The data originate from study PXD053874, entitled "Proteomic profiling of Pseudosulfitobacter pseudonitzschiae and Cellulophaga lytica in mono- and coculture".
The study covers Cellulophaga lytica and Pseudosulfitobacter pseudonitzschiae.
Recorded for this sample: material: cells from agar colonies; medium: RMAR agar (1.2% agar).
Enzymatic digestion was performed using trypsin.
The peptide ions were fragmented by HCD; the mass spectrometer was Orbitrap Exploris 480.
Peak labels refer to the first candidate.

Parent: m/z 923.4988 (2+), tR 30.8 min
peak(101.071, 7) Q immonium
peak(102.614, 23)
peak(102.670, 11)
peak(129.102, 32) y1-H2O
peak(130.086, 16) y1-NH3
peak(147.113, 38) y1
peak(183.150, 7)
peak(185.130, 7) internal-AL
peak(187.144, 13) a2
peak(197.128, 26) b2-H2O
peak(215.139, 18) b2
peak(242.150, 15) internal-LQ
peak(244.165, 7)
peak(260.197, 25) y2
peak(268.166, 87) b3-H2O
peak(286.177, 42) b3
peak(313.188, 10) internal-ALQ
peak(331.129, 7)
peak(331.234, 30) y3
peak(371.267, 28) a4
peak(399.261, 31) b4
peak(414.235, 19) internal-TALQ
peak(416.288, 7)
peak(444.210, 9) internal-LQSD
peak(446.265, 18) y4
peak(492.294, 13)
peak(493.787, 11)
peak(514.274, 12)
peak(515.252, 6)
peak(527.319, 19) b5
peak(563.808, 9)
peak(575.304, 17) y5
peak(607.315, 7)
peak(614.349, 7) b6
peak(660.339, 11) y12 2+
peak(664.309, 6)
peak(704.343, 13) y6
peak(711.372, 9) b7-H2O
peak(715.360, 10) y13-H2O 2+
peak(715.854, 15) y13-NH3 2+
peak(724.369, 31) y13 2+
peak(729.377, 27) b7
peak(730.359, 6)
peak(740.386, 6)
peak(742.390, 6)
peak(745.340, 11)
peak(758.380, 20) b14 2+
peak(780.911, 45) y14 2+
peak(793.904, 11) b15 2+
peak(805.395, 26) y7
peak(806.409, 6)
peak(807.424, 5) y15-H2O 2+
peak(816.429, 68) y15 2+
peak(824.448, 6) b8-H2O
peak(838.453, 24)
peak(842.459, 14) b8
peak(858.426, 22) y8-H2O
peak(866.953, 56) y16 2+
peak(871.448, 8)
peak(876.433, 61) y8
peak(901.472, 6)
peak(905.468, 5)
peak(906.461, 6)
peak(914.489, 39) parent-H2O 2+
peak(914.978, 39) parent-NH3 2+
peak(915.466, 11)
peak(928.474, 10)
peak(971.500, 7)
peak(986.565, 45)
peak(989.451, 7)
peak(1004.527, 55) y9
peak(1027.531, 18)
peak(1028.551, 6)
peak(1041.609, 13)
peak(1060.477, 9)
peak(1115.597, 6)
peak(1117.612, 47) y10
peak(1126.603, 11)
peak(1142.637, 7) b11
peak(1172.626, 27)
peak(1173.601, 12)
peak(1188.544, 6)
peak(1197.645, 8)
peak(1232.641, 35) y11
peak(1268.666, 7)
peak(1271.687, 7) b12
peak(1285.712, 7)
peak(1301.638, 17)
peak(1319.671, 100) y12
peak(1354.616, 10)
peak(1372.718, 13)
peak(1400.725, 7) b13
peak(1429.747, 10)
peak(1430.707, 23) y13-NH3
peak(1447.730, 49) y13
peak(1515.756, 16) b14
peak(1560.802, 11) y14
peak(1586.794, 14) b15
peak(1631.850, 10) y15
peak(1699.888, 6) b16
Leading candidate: ITALQSDIKATEEDALK
Confidence: firm
Elemental formula: C79H136N20O30
Intensity explained: 75%
Taxon: Cellulophaga lytica
Measured neutral mass: 1844.983 Da
Stretches of unproven order: none